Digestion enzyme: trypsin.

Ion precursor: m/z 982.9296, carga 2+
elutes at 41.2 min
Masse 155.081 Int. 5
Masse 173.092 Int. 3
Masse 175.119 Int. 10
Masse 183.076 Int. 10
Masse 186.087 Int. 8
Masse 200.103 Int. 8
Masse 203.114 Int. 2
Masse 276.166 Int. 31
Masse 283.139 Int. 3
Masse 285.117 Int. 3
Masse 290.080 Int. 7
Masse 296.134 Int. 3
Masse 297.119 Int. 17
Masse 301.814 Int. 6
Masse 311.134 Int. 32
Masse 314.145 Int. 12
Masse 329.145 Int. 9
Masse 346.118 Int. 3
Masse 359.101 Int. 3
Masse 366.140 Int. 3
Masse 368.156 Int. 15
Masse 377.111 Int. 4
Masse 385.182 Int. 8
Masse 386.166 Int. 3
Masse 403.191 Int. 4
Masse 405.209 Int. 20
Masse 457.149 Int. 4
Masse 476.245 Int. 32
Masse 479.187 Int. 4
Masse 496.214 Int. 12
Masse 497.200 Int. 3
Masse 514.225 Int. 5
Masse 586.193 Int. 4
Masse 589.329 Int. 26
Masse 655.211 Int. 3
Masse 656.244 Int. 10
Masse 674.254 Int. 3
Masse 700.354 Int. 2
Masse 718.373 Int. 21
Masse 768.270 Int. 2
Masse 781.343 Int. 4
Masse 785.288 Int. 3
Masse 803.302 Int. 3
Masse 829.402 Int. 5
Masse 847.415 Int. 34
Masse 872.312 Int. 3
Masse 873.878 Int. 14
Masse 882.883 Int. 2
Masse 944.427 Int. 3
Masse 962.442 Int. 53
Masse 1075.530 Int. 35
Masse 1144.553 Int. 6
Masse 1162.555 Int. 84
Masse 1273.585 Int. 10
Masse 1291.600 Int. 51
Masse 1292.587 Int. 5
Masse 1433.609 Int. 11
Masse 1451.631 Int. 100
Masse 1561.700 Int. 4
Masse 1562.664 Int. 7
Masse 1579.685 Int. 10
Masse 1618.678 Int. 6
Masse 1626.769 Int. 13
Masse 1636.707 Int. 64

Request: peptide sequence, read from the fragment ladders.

The neutral mass of the precursor (m/z 982.9296, 2+) is 1963.845 Da.

y series (read from the C-terminus; start 19.018, water plus a proton):
y1 175.119: +156.101 = R
y2 276.166: +101.047 = T
y3 405.209: +129.043 = E
y4 476.245: +71.036 = A
y5 589.329: +113.084 = L/I
y6 718.373: +129.044 = E
y7 847.415: +129.042 = E
y8 962.442: +115.027 = D
y9 1075.530: +113.088 = L/I
y10 1162.555: +87.025 = S
y11 1291.600: +129.045 = E
y12 1451.631: +160.031 = C(+57.02)
y13 1579.685: +128.054 = Q
y14 1636.707: +57.022 = G
The gap from the last y ion to the whole peptide (MH+) is 328.14, which corresponds to residues left unassigned

Series: b; read from: N-terminus; start: a proton (1.007):
b? 329.145: +328.138 = residues left unassigned
b? 386.166: +57.021 = G
b? 514.225: +128.059 = Q
b? 674.254: +160.029 = C(+57.02)
b? 803.302: +129.048 = E

Reading, N- to C-terminus: <gap 328.138>GQC[Carbamidomethyl]ESLDEELAETR (unresolved stretches are given as masses). Read L as L or I.

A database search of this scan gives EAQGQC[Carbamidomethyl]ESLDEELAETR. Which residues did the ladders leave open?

328.138 = EAQ (calculated 328.138)
Calculated mass 1963.843 Da; observed 1963.845 Da.

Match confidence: high, 99%
Matched peaks:
mz,ion
175.12,y1
276.17,y2
405.21,y3
476.25,y4
589.33,y5
718.37,y6
847.42,y7
962.44,y8
1075.53,y9
1162.56,y10
1291.60,y11
1451.63,y12
1579.69,y13
1636.71,y14
882.88,y15++
329.15,b3
386.17,b4
514.23,b5
674.25,b6
803.30,b7
700.35,y6-H2O
829.40,y7-H2O
944.43,y8-H2O
1144.55,y10-H2O
1273.59,y11-H2O
1433.61,y12-H2O
1562.66,y13-NH3
781.34,y13-H2O++
873.88,y15-H2O++
183.08,b2-H2O
311.13,b3-H2O
368.16,b4-H2O
496.21,b5-H2O
497.20,b5-NH3
656.24,b6-H2O
785.29,b7-H2O
872.31,b8-H2O
173.09,a2
186.09,internal QG
200.10,internal AQ
290.08,internal C[Carbamidomethyl]E
314.15,internal QGQ
346.12,internal GQC[Carbamidomethyl]
359.10,internal C[Carbamidomethyl]ES-H2O
377.11,internal C[Carbamidomethyl]ES
385.18,internal AQGQ